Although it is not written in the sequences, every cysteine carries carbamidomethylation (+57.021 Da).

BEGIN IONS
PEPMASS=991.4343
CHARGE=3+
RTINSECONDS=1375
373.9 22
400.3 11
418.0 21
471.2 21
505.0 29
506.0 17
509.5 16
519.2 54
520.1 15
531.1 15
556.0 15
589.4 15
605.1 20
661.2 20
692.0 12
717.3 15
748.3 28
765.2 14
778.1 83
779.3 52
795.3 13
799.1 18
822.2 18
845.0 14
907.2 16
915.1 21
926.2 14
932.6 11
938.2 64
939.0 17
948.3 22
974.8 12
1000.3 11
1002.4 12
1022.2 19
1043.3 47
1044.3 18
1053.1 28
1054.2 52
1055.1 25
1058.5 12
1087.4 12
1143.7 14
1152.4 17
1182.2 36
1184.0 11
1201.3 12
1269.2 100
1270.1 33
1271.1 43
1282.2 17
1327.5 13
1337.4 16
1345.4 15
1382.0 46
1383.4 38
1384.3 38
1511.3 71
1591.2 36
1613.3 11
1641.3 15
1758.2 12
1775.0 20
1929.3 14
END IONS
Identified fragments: y3 418.0, y4 531.1, y7 938.2, y8 1053.1, y9 1182.2, y10 1269.2, y12 1511.3, y13 2+ 822.2, y16 1929.3, b7 915.1, b8 1043.3, y6 or b6 778.1, y7 13C 939.0, b8 13C 1044.3, y10 13C 1270.1
Best match: LYEKEDHKGVMMELSEDCSCIQDR
Assignment confidence: 99%
Mods: only the fixed ones
Chemical formula: C121H194N34O45S4
Monoisotopic mass: 2971.2820 Da
Share of listed intensity explained: 37%
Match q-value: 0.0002
Source protein: Gamma-crystallin C (Crygc, Q61597)
Order not shown by the fragments: L1-H7, G9-M11, E13-L14, C18-C20, Q22-R24

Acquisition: organism=Mus musculus. The digestion used trypsin. The experiment used LTQ Orbitrap Velos as its mass spectrometer. The fragment scans are low resolution (about ±0.5 m/z).